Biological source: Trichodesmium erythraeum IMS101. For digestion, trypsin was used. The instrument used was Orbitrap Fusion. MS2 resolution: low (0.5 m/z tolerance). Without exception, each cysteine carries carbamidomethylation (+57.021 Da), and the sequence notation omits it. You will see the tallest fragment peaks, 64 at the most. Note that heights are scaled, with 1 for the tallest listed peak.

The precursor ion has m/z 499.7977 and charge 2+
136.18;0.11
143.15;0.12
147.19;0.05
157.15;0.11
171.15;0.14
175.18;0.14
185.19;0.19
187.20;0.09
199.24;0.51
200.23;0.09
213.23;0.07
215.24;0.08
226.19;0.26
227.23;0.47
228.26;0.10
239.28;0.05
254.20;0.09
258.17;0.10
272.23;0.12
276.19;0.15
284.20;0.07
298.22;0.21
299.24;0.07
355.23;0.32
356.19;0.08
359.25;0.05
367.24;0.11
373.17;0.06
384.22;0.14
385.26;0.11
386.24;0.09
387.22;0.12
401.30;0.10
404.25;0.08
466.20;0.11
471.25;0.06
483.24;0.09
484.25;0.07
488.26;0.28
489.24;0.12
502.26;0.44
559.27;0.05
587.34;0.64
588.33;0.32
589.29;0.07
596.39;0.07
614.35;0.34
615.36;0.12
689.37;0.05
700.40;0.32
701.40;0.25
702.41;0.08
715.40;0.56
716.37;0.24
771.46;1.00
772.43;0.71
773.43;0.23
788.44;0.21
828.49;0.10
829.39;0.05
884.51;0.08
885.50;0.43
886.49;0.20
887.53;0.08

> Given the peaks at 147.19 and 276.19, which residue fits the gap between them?
A gap of 129.00 fits glutamate (E), residue mass 129.04.

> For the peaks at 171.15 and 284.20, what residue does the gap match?
It works out to 113.05, which fits leucine or isoleucine (L/I) (residue mass 113.08).

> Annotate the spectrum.
147.19  y_1 +K
276.19  y_2 +E
404.25  y_3 +Q
614.35  y_5 +LP
715.40  y_6 +T
828.49  y_7 +I
885.50  y_8 +G
171.15  b_2 +LG
284.20  b_3 +I
258.17  y_2-18
387.22  y_3-17
483.24  y_4-18
596.39  y_5-18
367.24  b_4-18
143.15  a_2
615.36  y_5 13C
716.37  y_6 13C
829.39  y_7 13C
886.49  y_8 13C

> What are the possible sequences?
1. LGITLPQEK, probability 0.99

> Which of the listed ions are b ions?
b2 and b3.

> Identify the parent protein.
DNA-directed RNA polymerase subunit alpha (rpoA, Q110D1), residues 301 to 309.

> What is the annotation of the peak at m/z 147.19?
m/z 147.19 = y_1; the last residue (K), charge 1+.